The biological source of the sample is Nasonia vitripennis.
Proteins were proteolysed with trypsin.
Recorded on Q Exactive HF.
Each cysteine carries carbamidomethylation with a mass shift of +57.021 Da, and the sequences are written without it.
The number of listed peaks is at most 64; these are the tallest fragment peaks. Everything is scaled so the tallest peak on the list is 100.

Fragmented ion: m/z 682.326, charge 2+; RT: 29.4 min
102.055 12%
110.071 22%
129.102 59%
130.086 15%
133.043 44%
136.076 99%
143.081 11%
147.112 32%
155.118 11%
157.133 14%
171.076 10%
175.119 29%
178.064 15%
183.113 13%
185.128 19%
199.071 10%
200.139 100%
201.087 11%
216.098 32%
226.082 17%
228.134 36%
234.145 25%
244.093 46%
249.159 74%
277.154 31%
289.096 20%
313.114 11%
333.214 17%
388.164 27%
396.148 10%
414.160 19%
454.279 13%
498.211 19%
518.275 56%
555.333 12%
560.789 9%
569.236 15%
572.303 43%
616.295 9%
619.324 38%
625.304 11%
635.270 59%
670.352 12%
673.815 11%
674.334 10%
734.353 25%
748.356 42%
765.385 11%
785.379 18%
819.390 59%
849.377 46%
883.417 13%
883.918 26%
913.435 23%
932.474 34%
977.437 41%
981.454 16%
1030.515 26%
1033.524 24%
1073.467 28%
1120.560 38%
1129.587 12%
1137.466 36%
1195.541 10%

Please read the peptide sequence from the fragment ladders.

For precursor m/z 682.326 and charge 2+: neutral mass 1362.637 Da.

y ions: C-terminus first, starting mass water plus a proton (19.018):
y1 175.119: +156.101 = R
y3 498.211: +323.092 = possibly C(+57.02) + Y
y4 635.270: +137.059 = H
y5 748.356: +113.086 = L/I
y6 819.390: +71.034 = A
y7 932.474: +113.084 = L/I
y8 1033.524: +101.050 = T
y9 1120.560: +87.036 = S
Final y -> MH+: 243.08 = possibly D + Q, or E + N, or G + W

b series | from N-terminus | start H+ (1.007):
b2 244.093: +243.086 = possibly D + Q, or E + N, or G + W
b? 616.295: +372.202 = an unassigned stretch

Together the steps give [gap 243.086]STLALH[gap 323.092]R, with each open stretch written as its mass. L stands for leucine or isoleucine, which have the same mass.

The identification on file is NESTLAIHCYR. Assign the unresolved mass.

NE accounts for the 243.086 gap (calc. 243.086).
C[Carbamidomethyl]Y accounts for the 323.092 gap (calc. 323.094).
The whole peptide comes to 1362.635 Da, against 1362.637 measured.

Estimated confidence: almost certain
Interpreted peaks: 175.119: y1 | 498.211: y3 | 635.270: y4 | 748.356: y5 | 819.390: y6 | 932.474: y7 | 1033.524: y8 | 1120.560: y9 | 560.789: y9^2 | 625.304: y10^2 | 244.093: b2 | 616.295: b6 | 226.082: b2-H2O | 313.114: b3-H2O | 414.160: b4-H2O | 216.098: a2 | 673.815: prec-NH3^2 | 102.055: E immonium | 110.071: H immonium | 133.043: C(cam) immonium | 136.076: Y immonium
Probably mixed in: NLCQDDTPM[Oxidation]VR (2+, m/z 682.80): 228.134: b2 | 388.164: b3 | 518.275: y4 | 619.324: y5 | 734.353: y6 | 849.377: y7 | 977.437: y8 | 1137.466: y9